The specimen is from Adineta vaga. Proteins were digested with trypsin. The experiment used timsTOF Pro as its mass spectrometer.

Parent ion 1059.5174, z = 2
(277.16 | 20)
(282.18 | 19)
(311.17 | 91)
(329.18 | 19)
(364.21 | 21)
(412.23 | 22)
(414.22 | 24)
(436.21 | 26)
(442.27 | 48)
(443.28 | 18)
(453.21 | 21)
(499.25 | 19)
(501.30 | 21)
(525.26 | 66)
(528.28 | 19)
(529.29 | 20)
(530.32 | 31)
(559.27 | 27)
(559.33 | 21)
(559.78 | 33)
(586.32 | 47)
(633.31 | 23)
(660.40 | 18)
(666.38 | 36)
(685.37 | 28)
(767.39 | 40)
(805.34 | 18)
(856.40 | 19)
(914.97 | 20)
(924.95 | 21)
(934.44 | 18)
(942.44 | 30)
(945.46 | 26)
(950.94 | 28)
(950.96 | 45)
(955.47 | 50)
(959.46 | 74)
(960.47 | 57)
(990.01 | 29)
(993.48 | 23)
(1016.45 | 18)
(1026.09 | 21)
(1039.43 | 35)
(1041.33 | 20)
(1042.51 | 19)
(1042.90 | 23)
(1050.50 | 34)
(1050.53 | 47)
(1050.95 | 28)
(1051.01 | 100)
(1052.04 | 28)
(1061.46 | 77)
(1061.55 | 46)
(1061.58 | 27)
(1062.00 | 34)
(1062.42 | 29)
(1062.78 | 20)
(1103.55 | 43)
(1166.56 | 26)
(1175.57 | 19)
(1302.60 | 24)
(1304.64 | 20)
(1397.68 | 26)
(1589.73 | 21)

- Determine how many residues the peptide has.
  Number of residues: 19.

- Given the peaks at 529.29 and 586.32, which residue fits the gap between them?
  The gap comes to 57.03. The residue that fits is glycine (G), residue mass 57.02.

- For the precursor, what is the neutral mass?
  It comes to 2117.020 Da, via (m/z − 1.00728) × 2.

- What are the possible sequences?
  VTQLSGTEEAFTSELYTNK
Conf.: confident, 99%

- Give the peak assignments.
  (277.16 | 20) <n/a>
(282.18 | 19) <n/a>
(311.17 | 91) <b3-H2O>
(329.18 | 19) <b3>
(364.21 | 21) <n/a>
(412.23 | 22) <n/a>
(414.22 | 24) <n/a>
(436.21 | 26) <n/a>
(442.27 | 48) <b4>
(443.28 | 18) <n/a>
(453.21 | 21) <n/a>
(499.25 | 19) <n/a>
(501.30 | 21) <n/a>
(525.26 | 66) <y4>
(528.28 | 19) <n/a>
(529.29 | 20) <b5>
(530.32 | 31) <n/a>
(559.27 | 27) <n/a>
(559.33 | 21) <n/a>
(559.78 | 33) <n/a>
(586.32 | 47) <b6>
(633.31 | 23) <n/a>
(660.40 | 18) <n/a>
(666.38 | 36) <n/a>
(685.37 | 28) <n/a>
(767.39 | 40) <y6>
(805.34 | 18) <n/a>
(856.40 | 19) <n/a>
(914.97 | 20) <n/a>
(924.95 | 21) <n/a>
(934.44 | 18) <n/a>
(942.44 | 30) <n/a>
(945.46 | 26) <b9>
(950.94 | 28) <y17-NH3²⁺>
(950.96 | 45) <n/a>
(955.47 | 50) <y8>
(959.46 | 74) <y17²⁺>
(960.47 | 57) <n/a>
(990.01 | 29) <n/a>
(993.48 | 23) <n/a>
(1016.45 | 18) <n/a>
(1026.09 | 21) <n/a>
(1039.43 | 35) <n/a>
(1041.33 | 20) <n/a>
(1042.51 | 19) <n/a>
(1042.90 | 23) <n/a>
(1050.50 | 34) <precursor-H2O²⁺>
(1050.53 | 47) <n/a>
(1050.95 | 28) <n/a>
(1051.01 | 100) <precursor-NH3²⁺>
(1052.04 | 28) <n/a>
(1061.46 | 77) <n/a>
(1061.55 | 46) <n/a>
(1061.58 | 27) <n/a>
(1062.00 | 34) <n/a>
(1062.42 | 29) <n/a>
(1062.78 | 20) <n/a>
(1103.55 | 43) <n/a>
(1166.56 | 26) <n/a>
(1175.57 | 19) <n/a>
(1302.60 | 24) <y11>
(1304.64 | 20) <n/a>
(1397.68 | 26) <n/a>
(1589.73 | 21) <y14>

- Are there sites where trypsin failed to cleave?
  There are none.

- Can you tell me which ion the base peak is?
  That peak, m/z 1051.01, is precursor-NH3²⁺: the whole peptide after loss of ammonia.

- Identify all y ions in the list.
  y4, y6, y8, y11, y14 and y17.